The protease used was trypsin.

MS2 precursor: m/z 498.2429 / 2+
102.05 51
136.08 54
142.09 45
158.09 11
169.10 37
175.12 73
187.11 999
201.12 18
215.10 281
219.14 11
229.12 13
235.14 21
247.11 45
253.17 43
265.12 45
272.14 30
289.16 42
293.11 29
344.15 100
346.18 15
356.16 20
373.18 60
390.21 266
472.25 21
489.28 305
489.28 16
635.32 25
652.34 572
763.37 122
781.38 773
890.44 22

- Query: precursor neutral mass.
  Neutral mass = 2 × (m/z − 1.00728) = 994.471 Da.

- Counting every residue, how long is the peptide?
  8 residues long.

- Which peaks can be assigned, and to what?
  - 102.05: imm(E)
- 136.08: imm(Y)
- 158.09: y1-NH3
- 175.12: y1
- 187.11: a2
- 201.12: internal VT
- 215.10: b2
- 229.12: internal VE
- 265.12: internal EY-CO
- 272.14: y2-NH3
- 289.16: y2
- 293.11: internal EY
- 344.15: b3
- 373.18: y3-NH3
- 390.21: y3
- 472.25: y4-NH3
- 489.28: y4
- 635.32: y5-NH3
- 652.34: y5
- 763.37: y6-H2O
- 781.38: y6

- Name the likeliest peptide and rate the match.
  DVEYVTNR (confident)

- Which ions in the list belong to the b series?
  b2 and b3.

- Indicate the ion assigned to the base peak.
  What appears at m/z 187.11 is a2, namely the first 2 residues (DV), charge 1+, minus CO.